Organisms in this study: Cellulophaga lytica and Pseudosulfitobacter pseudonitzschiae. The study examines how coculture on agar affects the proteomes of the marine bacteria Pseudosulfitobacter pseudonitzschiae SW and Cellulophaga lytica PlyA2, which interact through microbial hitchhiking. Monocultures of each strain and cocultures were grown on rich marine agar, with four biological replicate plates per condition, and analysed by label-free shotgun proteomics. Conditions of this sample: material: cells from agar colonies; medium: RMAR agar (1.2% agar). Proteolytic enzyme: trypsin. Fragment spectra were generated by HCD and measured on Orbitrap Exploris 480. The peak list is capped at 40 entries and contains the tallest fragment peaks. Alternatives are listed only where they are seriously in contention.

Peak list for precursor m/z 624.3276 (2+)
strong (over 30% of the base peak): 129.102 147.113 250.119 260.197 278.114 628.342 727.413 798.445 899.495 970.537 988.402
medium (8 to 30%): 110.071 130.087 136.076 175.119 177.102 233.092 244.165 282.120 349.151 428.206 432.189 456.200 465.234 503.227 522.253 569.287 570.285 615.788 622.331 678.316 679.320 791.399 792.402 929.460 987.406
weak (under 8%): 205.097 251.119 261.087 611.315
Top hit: NYATAVPIQDR
Posterior probability: 0.90
Mods: none; Chemical formula: C54H86N16O18; Precursor mass error: +8.0 ppm; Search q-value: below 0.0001; Protein: Ig-like domain-containing protein (Celly_3260, F0RF61); Residues: 30-40; Stretches of unproven order: N1-Y2, P7-D10
Labelled peaks: y5 at 628.34, a2 at 250.12, y9 at 970.54, y8 at 899.50, b2 at 278.11, y7 at 798.45, y6 at 727.41, b3 at 349.15, immonium Y at 136.08, y1 at 175.12, b5-H2O at 503.23, b4-H2O at 432.19, b2-NH3 at 261.09, y5-NH3 at 611.32